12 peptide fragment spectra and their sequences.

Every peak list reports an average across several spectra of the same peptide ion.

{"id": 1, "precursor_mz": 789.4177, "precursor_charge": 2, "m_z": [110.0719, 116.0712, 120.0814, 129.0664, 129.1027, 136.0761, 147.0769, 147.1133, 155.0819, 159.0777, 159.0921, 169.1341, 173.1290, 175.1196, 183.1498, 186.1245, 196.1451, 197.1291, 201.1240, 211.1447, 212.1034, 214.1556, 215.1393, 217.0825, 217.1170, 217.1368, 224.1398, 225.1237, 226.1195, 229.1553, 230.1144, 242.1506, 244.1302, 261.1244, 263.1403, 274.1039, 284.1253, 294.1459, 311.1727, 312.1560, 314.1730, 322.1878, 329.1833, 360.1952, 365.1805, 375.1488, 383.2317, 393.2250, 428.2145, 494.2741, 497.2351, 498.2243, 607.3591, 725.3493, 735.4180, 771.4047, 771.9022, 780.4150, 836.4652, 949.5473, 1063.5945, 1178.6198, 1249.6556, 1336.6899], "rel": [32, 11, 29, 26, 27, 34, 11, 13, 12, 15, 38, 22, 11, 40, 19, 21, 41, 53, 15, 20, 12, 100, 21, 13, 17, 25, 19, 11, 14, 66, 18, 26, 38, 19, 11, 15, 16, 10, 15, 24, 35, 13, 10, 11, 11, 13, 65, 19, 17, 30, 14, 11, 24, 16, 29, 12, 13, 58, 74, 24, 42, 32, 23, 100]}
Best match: QISADNLTQLTAFR
Probability correct: 0.99
Molecular formula: C68H112N20O23
Matched peaks: y12 at 1336.6899; a2 at 214.1556; y7 at 836.4652; prec-H2O++ at 780.4150; int LT-H2O at 197.1291; y9 at 1063.5945; y1 at 175.1196; y10 at 1178.6198; y4 at 494.2741; Imm-F at 120.0814; y6 at 735.4180; b2 at 242.1506; y8 at 949.5473; b3-NH3 at 312.1560; y5 at 607.3591; y11 at 1249.6556; int LT at 215.1393; y3 at 393.2250; b2-H2O at 224.1398; int TQ at 230.1144; b7-NH3 at 725.3493; int IS at 201.1240; int SAD at 274.1039; b3-H2O at 311.1727; int SA at 159.0777; b5-H2O at 497.2351; y2 at 322.1878; int TQ-H2O at 212.1034; b2-NH3 at 225.1237; int IS-CO at 173.1290; b5-NH3 at 498.2243; b3 at 329.1833

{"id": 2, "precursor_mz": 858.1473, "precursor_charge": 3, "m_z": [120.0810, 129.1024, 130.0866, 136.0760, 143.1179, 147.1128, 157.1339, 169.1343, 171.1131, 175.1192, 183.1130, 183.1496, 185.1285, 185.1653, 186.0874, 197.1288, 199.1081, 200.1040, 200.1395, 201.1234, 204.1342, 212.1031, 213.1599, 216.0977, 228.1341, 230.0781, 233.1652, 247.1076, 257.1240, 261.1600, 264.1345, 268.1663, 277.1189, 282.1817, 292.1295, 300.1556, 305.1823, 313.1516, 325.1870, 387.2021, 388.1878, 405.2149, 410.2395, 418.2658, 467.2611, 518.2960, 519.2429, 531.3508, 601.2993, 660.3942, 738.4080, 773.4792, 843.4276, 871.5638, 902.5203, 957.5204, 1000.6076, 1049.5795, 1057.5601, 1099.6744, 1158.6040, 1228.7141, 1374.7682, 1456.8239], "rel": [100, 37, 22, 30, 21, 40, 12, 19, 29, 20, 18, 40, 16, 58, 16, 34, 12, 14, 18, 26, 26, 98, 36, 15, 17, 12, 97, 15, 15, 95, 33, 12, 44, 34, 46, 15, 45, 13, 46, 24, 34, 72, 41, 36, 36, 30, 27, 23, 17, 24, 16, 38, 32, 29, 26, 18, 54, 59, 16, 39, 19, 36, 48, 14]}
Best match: QYLLPLAQGITPN[Deamidated]IFELEILTGK
Probability correct: 0.99
Molecular formula: C121H194N26O35
Organism: Escherichia coli
Matched peaks: Imm-F at 120.0810; b3 at 405.2149; y9 at 1049.5795; b2 at 292.1295; y3 at 305.1823; int PLAQ at 410.2395; y1 at 147.1128; y7 at 773.4792; y1-H2O at 129.1024; y4 at 418.2658; int PLAQG at 467.2611; int PLA at 282.1817; b3-NH3 at 388.1878; a2 at 264.1345; b4 at 518.2960; Imm-Y at 136.0760; int FELE at 519.2429; y8 at 902.5203; y4-NH3++ at 201.1234; y2 at 204.1342; y6 at 660.3942; b3-H2O at 387.2021; y5 at 531.3508; y1-NH3 at 130.0866; y13++ at 738.4080; int AQG at 257.1240

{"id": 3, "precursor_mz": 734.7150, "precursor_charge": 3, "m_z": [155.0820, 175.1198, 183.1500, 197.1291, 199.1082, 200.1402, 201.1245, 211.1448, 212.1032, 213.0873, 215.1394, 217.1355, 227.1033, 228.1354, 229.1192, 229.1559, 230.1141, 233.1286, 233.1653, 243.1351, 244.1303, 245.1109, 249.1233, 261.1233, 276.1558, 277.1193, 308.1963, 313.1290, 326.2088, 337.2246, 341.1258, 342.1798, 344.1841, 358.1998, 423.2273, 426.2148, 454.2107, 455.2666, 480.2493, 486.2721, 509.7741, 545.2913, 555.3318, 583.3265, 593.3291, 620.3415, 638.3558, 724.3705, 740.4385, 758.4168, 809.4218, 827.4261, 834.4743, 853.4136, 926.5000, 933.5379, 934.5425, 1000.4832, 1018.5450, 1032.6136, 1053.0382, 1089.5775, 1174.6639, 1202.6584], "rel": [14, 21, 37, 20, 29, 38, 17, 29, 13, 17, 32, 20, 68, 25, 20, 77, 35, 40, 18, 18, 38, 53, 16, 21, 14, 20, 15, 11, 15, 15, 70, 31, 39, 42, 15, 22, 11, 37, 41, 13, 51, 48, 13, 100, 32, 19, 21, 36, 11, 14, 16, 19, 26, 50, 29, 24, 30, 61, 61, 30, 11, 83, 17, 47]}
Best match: PYLRPLYDALFEMLGFEK
Probability correct: 0.99
Molecular formula: C106H156N22O27S
Organism: Escherichia coli
Matched peaks: b9 at 1089.5775; b8 at 1018.5450; y8 at 1000.4832; b8++ at 509.7741; y7 at 853.4136; b9++ at 545.2913; b10 at 1202.6584; y4 at 480.2493; a2 at 233.1286; y6 at 724.3705; y5 at 593.3291; b2 at 261.1233; a10 at 1174.6639; y3 at 423.2273; y2 at 276.1558; y17++ at 1053.0382; b6 at 740.4385

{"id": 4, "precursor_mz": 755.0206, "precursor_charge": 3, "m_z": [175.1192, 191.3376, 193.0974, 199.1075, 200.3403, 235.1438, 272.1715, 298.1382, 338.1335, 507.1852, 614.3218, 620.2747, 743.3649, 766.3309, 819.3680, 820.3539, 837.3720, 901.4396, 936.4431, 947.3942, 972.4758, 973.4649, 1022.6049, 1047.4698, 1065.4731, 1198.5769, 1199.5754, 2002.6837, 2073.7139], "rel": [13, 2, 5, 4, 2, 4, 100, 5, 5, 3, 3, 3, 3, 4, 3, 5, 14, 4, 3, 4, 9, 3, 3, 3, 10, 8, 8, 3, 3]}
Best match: QHEEIEAVEPEASAEQVDPR
Probability correct: 0.99
Molecular formula: C94H147N27O38
Organism: Escherichia coli
Matched peaks: y2 at 272.1715; b7 at 837.3720; y1 at 175.1192; b9 at 1065.4731; y9 at 972.4758; y11 isotope at 1199.5754; y11 at 1198.5769; int PEA at 298.1382; b7-NH3 at 820.3539; y8 at 901.4396; b6 at 766.3309; b8 at 936.4431; y9 isotope at 973.4649; y5 at 614.3218; y6 at 743.3649; b7-H2O at 819.3680; b5-NH3 at 620.2747; b4-NH3 at 507.1852; b9-H2O at 1047.4698

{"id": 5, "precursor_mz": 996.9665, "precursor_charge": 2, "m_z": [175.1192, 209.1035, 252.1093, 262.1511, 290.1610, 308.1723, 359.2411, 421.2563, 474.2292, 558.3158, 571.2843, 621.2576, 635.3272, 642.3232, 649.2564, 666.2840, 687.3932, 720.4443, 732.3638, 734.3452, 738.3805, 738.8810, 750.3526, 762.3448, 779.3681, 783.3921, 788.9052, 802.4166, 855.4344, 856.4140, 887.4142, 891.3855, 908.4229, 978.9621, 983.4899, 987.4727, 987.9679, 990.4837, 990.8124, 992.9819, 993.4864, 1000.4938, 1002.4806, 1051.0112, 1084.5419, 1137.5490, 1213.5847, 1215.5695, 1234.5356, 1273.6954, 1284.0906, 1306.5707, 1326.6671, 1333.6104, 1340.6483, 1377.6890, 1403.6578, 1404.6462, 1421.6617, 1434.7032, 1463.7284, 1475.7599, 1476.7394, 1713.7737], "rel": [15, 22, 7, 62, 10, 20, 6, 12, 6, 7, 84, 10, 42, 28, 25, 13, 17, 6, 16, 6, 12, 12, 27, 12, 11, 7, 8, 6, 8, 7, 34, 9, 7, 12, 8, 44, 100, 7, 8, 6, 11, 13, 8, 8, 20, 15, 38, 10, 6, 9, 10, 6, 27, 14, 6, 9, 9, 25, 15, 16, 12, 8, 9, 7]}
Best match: Q[Deamidated]GDDLHIETQNVAPPDSR
Probability correct: 0.99
Molecular formula: C82H129N25O33
Organism: Escherichia coli
Matched peaks: prec-H2O++ at 987.9679; y5 at 571.2843; y2 at 262.1511; y11 at 1213.5847; y6 at 642.3232; y12 at 1326.6671; b13-H2O at 1404.6462; b6-H2O at 649.2564; y10 at 1084.5419; y13++ at 732.3638; y1 at 175.1192; b12-H2O at 1333.6104; b7-H2O at 762.3448; y13 at 1463.7284; b8-H2O at 891.3855; y14++ at 788.9052; y8 at 855.4344; y9 at 983.4899; b16-H2O at 1713.7737; b11-H2O at 1234.5356; y4 at 474.2292

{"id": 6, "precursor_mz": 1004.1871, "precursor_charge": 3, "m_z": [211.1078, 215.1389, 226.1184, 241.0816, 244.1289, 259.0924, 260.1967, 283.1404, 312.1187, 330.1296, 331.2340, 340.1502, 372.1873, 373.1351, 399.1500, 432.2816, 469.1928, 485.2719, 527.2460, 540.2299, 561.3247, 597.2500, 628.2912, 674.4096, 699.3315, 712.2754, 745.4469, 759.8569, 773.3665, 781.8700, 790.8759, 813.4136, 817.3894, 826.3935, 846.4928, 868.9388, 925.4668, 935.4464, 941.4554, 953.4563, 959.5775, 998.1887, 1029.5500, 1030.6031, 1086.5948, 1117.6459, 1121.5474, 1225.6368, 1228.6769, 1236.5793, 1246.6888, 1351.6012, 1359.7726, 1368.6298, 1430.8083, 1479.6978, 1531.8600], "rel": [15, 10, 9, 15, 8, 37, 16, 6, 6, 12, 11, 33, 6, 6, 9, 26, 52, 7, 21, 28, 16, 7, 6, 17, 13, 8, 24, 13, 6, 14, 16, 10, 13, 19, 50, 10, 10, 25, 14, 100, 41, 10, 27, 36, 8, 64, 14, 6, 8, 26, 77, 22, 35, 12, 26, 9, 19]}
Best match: Q[Gln->pyro-Glu]VEEAGDKLPADDKTAIESALTALETALK
Probability correct: 0.99
Molecular formula: C130H216N32O49
Organism: Escherichia coli
Matched peaks: b9 at 953.4563; y12 at 1246.6888; y11 at 1117.6459; b4 at 469.1928; y8 at 846.4928; y9 at 959.5775; int EE at 259.0924; y13 at 1359.7726; b3 at 340.1502; b5 at 540.2299; y20++ at 1029.5500; y14 at 1430.8083; b12 at 1236.5793; y4 at 432.2816; b9-H2O at 935.4464; y7 at 745.4469; b13 at 1351.6012; int PADDK at 527.2460; y15 at 1531.8600; b16++ at 826.3935; y6 at 674.4096; b15++ at 790.8759; y5 at 561.3247; y2 at 260.1967; b2 at 211.1078; int EE-H2O at 241.0816; b15-H2O++ at 781.8700; b11 at 1121.5474; b16-H2O++ at 817.3894; int EEA at 330.1296; y3 at 331.2340; int LT at 215.1389; a9 at 925.4668; prec-H2O+++ at 998.1887; int PADD at 399.1500; b14 at 1479.6978; int DK at 244.1289; y12-H2O at 1228.6769; b7 at 712.2754; b6 at 597.2500; int PADDKT at 628.2912; int AGDK at 372.1873; int EEA-H2O at 312.1187; int EAGD at 373.1351

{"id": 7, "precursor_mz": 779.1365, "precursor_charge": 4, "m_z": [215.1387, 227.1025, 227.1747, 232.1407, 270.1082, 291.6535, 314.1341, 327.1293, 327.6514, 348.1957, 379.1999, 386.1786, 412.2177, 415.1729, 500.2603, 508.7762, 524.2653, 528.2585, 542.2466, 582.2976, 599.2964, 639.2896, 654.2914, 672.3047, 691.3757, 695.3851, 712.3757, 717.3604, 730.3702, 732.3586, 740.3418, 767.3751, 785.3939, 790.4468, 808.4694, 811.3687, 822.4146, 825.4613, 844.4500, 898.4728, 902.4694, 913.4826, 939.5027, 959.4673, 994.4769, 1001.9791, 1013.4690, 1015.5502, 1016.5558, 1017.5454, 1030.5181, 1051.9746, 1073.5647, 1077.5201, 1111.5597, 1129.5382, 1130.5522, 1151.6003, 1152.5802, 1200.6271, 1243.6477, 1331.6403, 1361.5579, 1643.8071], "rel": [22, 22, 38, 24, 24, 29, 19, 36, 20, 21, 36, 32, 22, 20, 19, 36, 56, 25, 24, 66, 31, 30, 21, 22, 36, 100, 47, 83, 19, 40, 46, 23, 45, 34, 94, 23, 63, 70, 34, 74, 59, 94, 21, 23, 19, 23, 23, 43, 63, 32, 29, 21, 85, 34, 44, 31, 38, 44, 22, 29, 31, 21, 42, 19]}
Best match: RDNPVLIMGDMN[Deamidated]ISPTDLDIGIGEENRK
Probability correct: 0.90
Molecular formula: C130H217N37O47S2
Organism: Escherichia coli
Matched peaks: b6 at 695.3851; b7 at 808.4694; b5 at 582.2976; y15++ at 822.4146; y8 at 902.4694; b10 at 1111.5597; y9 at 1015.5502; y6 at 732.3586; y10 at 1130.5522; int DNP at 327.1293; b7-H2O at 790.4468; b3 at 386.1786; y11 at 1243.6477; b5++ at 291.6535; int PTDLD at 542.2466; y18++ at 1001.9791; b8 at 939.5027; b6++ at 348.1957; y15 at 1643.8071; y13++ at 730.3702; int PTD at 314.1341

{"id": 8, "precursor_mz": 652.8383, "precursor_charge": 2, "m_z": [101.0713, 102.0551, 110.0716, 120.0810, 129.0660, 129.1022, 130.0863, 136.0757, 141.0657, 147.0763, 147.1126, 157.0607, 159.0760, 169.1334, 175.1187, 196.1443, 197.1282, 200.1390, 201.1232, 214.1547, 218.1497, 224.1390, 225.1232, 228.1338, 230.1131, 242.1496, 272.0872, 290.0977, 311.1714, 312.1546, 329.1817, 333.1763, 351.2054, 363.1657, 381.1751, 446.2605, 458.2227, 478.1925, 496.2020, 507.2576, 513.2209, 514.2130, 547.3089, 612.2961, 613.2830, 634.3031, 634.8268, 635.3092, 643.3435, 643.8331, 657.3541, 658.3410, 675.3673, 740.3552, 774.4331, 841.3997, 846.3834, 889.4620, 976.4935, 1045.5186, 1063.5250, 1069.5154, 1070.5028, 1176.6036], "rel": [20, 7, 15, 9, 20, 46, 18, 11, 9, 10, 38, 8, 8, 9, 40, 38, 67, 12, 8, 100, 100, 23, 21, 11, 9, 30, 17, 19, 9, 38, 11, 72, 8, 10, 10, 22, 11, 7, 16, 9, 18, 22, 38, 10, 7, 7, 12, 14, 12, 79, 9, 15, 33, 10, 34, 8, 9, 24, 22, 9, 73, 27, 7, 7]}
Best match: QLSSDVQTLN[Deamidated]AK
Probability correct: 0.99
Molecular formula: C54H93N15O22
Organism: Escherichia coli
Matched peaks: y2 at 218.1497; a2 at 214.1547; prec-H2O++ at 643.8331; y10 at 1063.5250; y3 at 333.1763; y1-H2O at 129.1022; y1 at 147.1126; y5 at 547.3089; b3-NH3 at 312.1546; y7 at 774.4331; y6 at 675.3673; b2 at 242.1496; b10-H2O at 1069.5154; y8 at 889.4620; b2-H2O at 224.1390; b5-NH3 at 514.2130; y4 at 446.2605; y9 at 976.4935; b2-NH3 at 225.1232; a1 at 101.0713; int SSD at 290.0977; y1-NH3 at 130.0863; int SSD-H2O at 272.0872; y6-NH3 at 658.3410; y2-H2O at 200.1390; b3 at 329.1817; int VQ at 228.1338; int QTLN[Deamidated] at 458.2227; b7-H2O at 740.3552; b6-H2O at 612.2961; int QT at 230.1131; b3-H2O at 311.1714; y10-H2O at 1045.5186; y6-H2O at 657.3541; b8-H2O at 841.3997; y2-NH3 at 201.1232; b10-NH3 at 1070.5028; b6-NH3 at 613.2830; y11 at 1176.6036

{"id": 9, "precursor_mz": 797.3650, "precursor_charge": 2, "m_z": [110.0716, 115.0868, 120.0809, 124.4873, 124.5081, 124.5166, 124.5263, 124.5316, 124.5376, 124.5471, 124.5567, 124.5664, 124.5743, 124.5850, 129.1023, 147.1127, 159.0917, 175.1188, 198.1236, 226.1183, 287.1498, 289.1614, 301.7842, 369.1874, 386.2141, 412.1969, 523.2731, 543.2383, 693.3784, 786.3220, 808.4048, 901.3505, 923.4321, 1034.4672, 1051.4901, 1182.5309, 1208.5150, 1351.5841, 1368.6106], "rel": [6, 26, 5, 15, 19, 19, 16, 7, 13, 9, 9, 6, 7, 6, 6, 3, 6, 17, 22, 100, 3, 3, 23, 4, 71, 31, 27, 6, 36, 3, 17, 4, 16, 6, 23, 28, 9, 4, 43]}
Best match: PQWMQDDGIHPNR
Probability correct: 0.99
Molecular formula: C68H100N22O21S
Organism: Escherichia coli
Matched peaks: b2 at 226.1183; y3 at 386.2141; y11 at 1368.6106; y6 at 693.3784; b3 at 412.1969; y10 at 1182.5309; y4 at 523.2731; y9 at 1051.4901; a2 at 198.1236; y7 at 808.4048; y1 at 175.1188; y8 at 923.4321; b10 at 1208.5150; b4 at 543.2383; Imm-W at 159.0917; y9-NH3 at 1034.4672; Imm-H at 110.0716; y3-NH3 at 369.1874; y11-NH3 at 1351.5841; b7 at 901.3505; b6 at 786.3220; y2 at 289.1614

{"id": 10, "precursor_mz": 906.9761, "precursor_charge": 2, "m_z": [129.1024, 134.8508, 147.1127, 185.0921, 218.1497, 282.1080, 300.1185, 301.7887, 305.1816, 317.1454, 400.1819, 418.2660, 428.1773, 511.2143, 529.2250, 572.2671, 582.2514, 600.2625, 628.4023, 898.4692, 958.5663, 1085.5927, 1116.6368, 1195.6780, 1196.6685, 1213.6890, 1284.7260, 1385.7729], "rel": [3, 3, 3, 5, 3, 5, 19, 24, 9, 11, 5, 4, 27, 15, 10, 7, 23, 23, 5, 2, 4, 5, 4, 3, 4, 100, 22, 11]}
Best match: PSDQTAPGTSSRPILSAK
Probability correct: 0.99
Molecular formula: C76H129N23O28
Organism: Escherichia coli
Matched peaks: y12 at 1213.6890; b4 at 428.1773; b6 at 600.2625; b6-H2O at 582.2514; y13 at 1284.7260; b3 at 300.1185; b5-H2O at 511.2143; y14 at 1385.7729; b5 at 529.2250; y3 at 305.1816; a6 at 572.2671; b3-H2O at 282.1080; b2 at 185.0921; a4 at 400.1819; y6 at 628.4023; y12-NH3 at 1196.6685; y11 at 1116.6368; y9 at 958.5663; y4 at 418.2660; y1-H2O at 129.1024; y1 at 147.1127; y12-H2O at 1195.6780; y2 at 218.1497; prec-NH3++ at 898.4692

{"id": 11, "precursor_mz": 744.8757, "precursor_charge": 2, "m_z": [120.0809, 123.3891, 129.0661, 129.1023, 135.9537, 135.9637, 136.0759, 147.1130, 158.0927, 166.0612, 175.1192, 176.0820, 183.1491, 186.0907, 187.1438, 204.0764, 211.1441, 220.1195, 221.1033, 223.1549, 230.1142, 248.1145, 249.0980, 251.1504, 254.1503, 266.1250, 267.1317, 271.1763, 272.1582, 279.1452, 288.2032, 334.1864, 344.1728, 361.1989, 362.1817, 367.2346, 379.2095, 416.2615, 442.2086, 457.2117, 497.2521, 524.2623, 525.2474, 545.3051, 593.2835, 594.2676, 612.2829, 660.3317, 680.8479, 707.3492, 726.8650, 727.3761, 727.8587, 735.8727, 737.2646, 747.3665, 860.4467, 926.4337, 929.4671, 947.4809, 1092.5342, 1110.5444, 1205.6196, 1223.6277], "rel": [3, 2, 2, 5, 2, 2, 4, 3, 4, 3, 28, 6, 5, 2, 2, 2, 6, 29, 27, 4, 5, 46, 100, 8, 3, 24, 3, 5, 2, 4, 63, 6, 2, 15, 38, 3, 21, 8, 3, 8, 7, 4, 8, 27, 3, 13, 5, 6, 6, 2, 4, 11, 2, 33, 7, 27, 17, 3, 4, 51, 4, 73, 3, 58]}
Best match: QHLYSISDEQLR
Probability correct: 0.99
Molecular formula: C64H101N19O22
Organism: Escherichia coli
Matched peaks: b2-NH3 at 249.0980; y9 at 1110.5444; y2 at 288.2032; y10 at 1223.6277; y8 at 947.4809; b2-H2O at 248.1145; b3-NH3 at 362.1817; prec-H2O++ at 735.8727; y1 at 175.1192; y6 at 747.3665; y4 at 545.3051; b2 at 266.1250; b3 at 379.2095; y7 at 860.4467; b3-H2O at 361.1989; y3 at 416.2615; int HL at 251.1504; b4-NH3 at 525.2474; y5 at 660.3317; y11++ at 680.8479; y2-NH3 at 271.1763; b5-NH3 at 612.2829; Imm-Y at 136.0759; int HL-CO at 223.1549; b4-H2O at 524.2623; y1-NH3 at 158.0927; y9-H2O at 1092.5342; y8-H2O at 929.4671; b8-H2O at 926.4337; y10-H2O at 1205.6196; b2 isotope at 267.1317

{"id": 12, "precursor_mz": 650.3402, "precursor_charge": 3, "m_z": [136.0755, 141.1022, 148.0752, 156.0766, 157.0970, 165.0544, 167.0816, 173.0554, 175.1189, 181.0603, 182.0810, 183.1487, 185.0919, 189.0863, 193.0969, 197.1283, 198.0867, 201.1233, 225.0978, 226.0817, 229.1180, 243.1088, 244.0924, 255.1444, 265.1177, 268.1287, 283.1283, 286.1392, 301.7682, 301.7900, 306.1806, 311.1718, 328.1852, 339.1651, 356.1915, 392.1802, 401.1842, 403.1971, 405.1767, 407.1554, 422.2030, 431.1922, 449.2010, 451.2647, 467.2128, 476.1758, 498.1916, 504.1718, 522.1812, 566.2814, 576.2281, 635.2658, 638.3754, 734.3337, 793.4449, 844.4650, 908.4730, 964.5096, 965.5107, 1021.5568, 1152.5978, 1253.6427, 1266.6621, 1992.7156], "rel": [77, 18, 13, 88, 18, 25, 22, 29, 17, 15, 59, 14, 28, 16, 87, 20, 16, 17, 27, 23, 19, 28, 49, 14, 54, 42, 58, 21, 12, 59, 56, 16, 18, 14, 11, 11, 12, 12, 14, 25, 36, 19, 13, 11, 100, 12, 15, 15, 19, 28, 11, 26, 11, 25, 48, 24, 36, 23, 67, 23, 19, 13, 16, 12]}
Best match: QNLTAPATMIDWRPVVH
Probability correct: 0.99
Molecular formula: C87H137N25O24S
Organism: Escherichia coli
Matched peaks: y1 at 156.0766; y6 at 793.4449; y7 at 908.4730; b2 at 243.1088; b2-H2O at 225.0978; y8 at 1021.5568; b2-NH3 at 226.0817; y9 at 1152.5978; y2 at 255.1444; b3-NH3 at 339.1651; y10 at 1253.6427; int PATM at 401.1842; b3 at 356.1915; y4 at 451.2647

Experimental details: Sample organism: Escherichia coli. Acquired with HCD fragmentation.